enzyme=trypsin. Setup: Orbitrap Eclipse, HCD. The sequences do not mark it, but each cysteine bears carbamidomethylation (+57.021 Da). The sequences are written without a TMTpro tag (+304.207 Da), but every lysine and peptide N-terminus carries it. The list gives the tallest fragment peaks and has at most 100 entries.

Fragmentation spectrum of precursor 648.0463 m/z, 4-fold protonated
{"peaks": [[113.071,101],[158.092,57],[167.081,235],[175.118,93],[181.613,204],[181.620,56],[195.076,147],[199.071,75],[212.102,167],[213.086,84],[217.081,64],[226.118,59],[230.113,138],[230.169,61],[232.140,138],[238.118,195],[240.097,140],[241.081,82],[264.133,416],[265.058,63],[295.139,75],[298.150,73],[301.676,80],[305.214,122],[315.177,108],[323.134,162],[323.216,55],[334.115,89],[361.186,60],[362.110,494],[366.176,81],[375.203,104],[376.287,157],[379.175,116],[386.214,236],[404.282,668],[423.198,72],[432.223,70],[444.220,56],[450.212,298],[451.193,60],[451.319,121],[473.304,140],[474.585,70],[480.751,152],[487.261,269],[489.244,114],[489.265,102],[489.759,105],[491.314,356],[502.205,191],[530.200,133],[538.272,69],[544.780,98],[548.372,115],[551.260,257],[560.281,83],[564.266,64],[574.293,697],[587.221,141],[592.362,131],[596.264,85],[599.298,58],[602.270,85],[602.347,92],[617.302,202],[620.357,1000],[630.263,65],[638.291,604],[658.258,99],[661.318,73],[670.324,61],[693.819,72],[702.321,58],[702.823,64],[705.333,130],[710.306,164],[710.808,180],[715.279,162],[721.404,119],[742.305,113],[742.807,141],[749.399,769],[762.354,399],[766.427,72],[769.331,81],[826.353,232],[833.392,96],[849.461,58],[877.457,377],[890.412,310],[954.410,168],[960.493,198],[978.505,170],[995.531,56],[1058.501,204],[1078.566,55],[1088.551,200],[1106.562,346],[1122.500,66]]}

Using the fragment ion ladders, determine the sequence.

From precursor m/z 648.0463 and charge 4+, the neutral mass comes to 2588.156 Da.

y ions in order from the C-terminus, measured from water plus a proton (19.018):
y1 175.118: +156.100 = R
y2 232.140: +57.022 = G
y3 379.175: +147.035 = M(+15.99)
y4 450.212: +71.037 = A
y5 551.260: +101.048 = T
y6 638.291: +87.031 = S
y7 769.331: +131.040 = M
y8 826.353: +57.022 = G
y ion 954.410: +128.057 = a gap, perhaps Q, or A + G
y ion 1122.500: +168.090 = a gap, perhaps A + P
From the final y ion to the full peptide (MH+): 1466.66 = a stretch that the mass alone does not identify

b series, read from the N-terminus, starting from a proton (1.007):
b1 404.282: +403.275 = V with the terminal +304.21
b2 491.314: +87.032 = S
b3 620.357: +129.043 = E
b4 749.399: +129.042 = E
b5 877.457: +128.058 = Q
b6 978.505: +101.048 = T
b7 1106.562: +128.057 = Q

The complement of y 1122.500 lies 361.11 from b 1106.562: a stretch that the mass alone does not identify

What the steps support is VSEEQTQ<gap 361.11><gap 168.090><gap 128.057>GMSTAM[Oxidation]GR; they leave the rest open.

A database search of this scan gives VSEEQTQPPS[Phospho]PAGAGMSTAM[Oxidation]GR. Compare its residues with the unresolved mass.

Gap 361.11 -> PPS[Phospho] (361.104)
Gap 168.090 -> PA (168.090)
Gap 128.057 -> GA (128.059)
Whole peptide: calculated 2588.157 Da, measured 2588.156.

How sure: very high, 99%
Matched peaks:
* 158.092 = y_1-NH3
* 175.118 = y_1
* 199.071 = internal SE-H2O
* 212.102 = internal QT-H2O
* 217.081 = internal SE
* 226.118 = internal QP
* 230.113 = internal QT
* 232.140 = y_2
* 265.058 = internal PS[Phospho]
* 305.214 = intact tag
* 315.177 = y_3-CH4SO
* 362.110 = internal PPS[Phospho]
* 376.287 = a_1
* 379.175 = y_3
* 386.214 = y_4-CH4SO
* 404.282 = b_1
* 450.212 = y_4
* 473.304 = b_2-H2O
* 487.261 = y_5-CH4SO
* 491.314 = b_2
* 530.200 = internal PPS[Phospho]PA
* 551.260 = y_5
* 574.293 = y_6-CH4SO
* 587.221 = internal PPS[Phospho]PAG
* 592.362 = a_3
* 596.264 = y_13-H3PO4++
* 602.347 = b_3-H2O
* 620.357 = b_3
* 638.291 = y_6
* 705.333 = y_7-CH4SO
* 710.306 = y_15-CH4SO++
* 710.808 = y_15-CH4SO++ iso1
* 721.404 = a_4
* 742.305 = y_15++
* 742.807 = y_15++ iso1
* 749.399 = b_4
* 762.354 = y_8-CH4SO
* 769.331 = y_7
* 826.353 = y_8
* 833.392 = y_9-CH4SO
* 849.461 = a_5
* 877.457 = b_5
* 890.412 = y_10-CH4SO
* 954.410 = y_10
* 960.493 = b_6-H2O
* 978.505 = b_6
* 1058.501 = y_12-CH4SO
* 1078.566 = a_7
* 1088.551 = b_7-H2O
* 1106.562 = b_7
* 1122.500 = y_12